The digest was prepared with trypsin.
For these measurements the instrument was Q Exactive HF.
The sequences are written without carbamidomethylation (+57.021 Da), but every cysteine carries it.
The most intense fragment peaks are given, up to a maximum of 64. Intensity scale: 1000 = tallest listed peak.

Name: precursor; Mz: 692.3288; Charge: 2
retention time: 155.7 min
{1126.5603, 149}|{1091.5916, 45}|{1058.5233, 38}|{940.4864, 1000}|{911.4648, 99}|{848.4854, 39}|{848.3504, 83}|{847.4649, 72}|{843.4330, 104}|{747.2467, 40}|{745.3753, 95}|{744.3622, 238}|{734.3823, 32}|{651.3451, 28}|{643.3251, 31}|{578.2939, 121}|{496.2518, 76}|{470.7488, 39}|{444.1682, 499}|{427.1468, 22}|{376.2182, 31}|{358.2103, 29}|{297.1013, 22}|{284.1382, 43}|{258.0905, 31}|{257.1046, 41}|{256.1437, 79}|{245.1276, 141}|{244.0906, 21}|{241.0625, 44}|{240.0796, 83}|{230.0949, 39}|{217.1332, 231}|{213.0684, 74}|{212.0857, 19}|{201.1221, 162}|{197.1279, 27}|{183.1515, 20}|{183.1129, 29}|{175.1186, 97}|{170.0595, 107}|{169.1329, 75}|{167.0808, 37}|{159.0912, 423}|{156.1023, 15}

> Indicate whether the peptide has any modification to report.
The answer is no.

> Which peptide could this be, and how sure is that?
  CPWPVTFSYAR, probability 99%

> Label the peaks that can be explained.
y8 940.4864, b3 444.1682, immonium W 159.0912, y6 744.3622, int. VT 201.1221, y9 1126.5603, y7 843.4330, y1 175.1186, b2-H2O 240.0796, int. PW-CO 256.1437, y4 496.2518, int. PV-CO 169.1329, int. PW 284.1382, a2 230.0949, y8²⁺ 470.7488, b2 258.0905, y5 643.3251, int. VT-H2O 183.1129, int. PV 197.1279

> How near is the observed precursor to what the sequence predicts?
Error in ppm: -0.8 (calculated m/z 692.3293).